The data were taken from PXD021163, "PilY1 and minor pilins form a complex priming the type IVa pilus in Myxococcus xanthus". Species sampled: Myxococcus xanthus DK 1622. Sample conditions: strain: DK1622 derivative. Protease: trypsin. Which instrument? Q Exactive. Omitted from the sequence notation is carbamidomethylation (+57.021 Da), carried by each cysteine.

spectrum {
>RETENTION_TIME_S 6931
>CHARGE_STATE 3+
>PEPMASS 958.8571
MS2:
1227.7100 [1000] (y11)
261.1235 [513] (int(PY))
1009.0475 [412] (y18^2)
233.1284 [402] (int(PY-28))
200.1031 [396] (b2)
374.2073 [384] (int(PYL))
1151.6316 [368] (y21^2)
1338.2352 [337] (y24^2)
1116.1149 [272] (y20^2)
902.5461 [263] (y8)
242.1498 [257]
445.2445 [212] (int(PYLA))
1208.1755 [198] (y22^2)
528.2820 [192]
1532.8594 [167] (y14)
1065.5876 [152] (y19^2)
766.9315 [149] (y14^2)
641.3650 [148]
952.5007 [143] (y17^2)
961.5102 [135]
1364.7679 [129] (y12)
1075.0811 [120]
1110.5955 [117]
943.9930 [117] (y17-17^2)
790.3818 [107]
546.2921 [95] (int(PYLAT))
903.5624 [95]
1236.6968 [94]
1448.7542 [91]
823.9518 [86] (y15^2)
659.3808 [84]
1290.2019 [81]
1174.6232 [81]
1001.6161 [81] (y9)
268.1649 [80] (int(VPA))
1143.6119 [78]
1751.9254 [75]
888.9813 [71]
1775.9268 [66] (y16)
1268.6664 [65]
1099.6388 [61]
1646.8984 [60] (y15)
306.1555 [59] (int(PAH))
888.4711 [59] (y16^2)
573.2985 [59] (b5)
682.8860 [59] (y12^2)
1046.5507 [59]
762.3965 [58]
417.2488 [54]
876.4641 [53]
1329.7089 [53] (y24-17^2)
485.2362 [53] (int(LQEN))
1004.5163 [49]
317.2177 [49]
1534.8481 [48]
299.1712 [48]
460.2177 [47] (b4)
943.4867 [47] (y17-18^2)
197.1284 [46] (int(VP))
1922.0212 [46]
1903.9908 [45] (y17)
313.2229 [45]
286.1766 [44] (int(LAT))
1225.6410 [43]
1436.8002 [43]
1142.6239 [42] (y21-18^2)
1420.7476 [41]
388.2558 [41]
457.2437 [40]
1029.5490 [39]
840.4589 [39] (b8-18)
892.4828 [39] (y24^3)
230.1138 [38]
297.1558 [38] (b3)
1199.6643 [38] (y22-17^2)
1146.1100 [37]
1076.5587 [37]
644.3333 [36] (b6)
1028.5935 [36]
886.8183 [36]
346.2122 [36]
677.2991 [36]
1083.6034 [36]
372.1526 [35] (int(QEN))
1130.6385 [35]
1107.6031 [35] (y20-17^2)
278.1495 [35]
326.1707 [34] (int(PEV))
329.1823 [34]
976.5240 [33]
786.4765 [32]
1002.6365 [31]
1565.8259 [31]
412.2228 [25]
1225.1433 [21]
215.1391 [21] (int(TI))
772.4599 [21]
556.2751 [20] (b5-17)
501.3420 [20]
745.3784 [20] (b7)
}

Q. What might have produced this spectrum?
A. AQPYLATILQENPAHPEVPAFLSVLR
Estimated probability: 0.99
Other candidates: -
Probably co-isolated: GLAVSTGAAGAVGLGEESIHAELGEVLAGLK/3 at m/z 959.52, with b3 242.1498, y3 317.2177, y4 388.2558, y5 501.3420, y8 786.4765, y10 1028.5935, y11 1099.6388, y12 1236.6968, y14 1436.8002, y17 1751.9254, y19 1922.0212